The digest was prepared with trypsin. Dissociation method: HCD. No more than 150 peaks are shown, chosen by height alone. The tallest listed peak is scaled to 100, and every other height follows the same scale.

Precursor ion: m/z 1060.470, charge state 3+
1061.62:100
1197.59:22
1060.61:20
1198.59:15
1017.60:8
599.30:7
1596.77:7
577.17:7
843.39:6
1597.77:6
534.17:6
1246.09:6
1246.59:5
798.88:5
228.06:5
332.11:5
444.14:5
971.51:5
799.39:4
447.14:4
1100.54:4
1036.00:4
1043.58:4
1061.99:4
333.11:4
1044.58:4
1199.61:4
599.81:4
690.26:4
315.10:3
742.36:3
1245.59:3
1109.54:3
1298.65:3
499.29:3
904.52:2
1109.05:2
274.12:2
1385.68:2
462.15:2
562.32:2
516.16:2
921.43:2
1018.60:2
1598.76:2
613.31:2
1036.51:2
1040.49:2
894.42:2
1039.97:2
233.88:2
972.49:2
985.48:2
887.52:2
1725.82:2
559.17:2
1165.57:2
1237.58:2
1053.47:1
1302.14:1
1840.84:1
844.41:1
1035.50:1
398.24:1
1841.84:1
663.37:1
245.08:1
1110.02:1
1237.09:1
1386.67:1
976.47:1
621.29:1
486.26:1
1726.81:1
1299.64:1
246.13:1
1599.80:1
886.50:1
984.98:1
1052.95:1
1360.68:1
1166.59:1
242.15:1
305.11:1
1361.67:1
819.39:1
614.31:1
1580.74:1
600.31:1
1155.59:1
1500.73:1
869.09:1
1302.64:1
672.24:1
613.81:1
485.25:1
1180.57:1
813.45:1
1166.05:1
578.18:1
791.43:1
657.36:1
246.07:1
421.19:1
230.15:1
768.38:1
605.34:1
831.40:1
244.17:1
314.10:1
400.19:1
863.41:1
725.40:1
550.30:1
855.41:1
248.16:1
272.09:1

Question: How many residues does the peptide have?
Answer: Number of residues: 26.

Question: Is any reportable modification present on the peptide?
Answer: Yep: carbamylation on the N-terminus and carbamidomethylation on C7.

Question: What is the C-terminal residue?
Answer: Residue: arginine (R).

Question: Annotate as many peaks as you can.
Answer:
  485.25 y3
  613.31 y4
  742.36 y5
  843.39 y6
  971.51 y7
  486.26 y7^2
  1100.54 y8
  1197.59 y9
  599.30 y9^2
  1298.65 y10
  1385.68 y11
  1596.77 y13
  798.88 y13^2
  1725.82 y14
  863.41 y14^2
  1840.84 y15
  984.98 y16^2
  1035.50 y17^2
  1109.05 y18^2
  1165.57 y19^2
  1245.59 y20^2
  1302.14 y21^2
  246.07 b2
  333.11 b3
  462.15 b4
  577.17 b5
  690.26 b6
  1180.57 y9-NH3
  976.47 y16-NH3^2
  1237.09 y20-NH3^2
  228.06 b2-H2O
  315.10 b3-H2O
  444.14 b4-H2O
  559.17 b5-H2O
  672.24 b6-H2O
  305.11 a3
  230.15 internal TK
  245.08 internal ED
  246.13 internal IC[+57.0215]-CO
  274.12 internal IC[+57.0215]
  314.10 internal DSE-H2O
  332.11 internal DSE
  400.19 internal PNST
  421.19 internal C[+57.0215]LF
  447.14 internal DSED
  578.18 b5 iso1
  599.81 y9^2 iso1
  600.31 y9^2 iso2
  614.31 y4 iso1
  844.41 y6 iso1
  985.48 y16^2 iso1
  1198.59 y9 iso1
  1246.09 y20^2 iso1
  1246.59 y20^2 iso2
  1299.64 y10 iso1
  1302.64 y21^2 iso1
  1597.77 y13 iso1
  1598.76 y13 iso2
  1841.84 y15 iso1

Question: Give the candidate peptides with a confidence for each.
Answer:
  [+43.0058]-SDSEDIC[+57.0215]LFTKDEPNSTPEKTEQFYR (fairly confident)

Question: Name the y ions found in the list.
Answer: y3, y4, y5, y6, y7, y8, y9, y10, y11, y13, y14, y15, y16, y17, y18, y19, y20 and y21.

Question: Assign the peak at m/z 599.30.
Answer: Ion: y9^2. m/z: 599.30. Corresponds to the last 9 residues (PEKTEQFYR), charge 2+.

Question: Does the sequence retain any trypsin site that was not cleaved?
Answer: Yes, 2: after K11 and K20.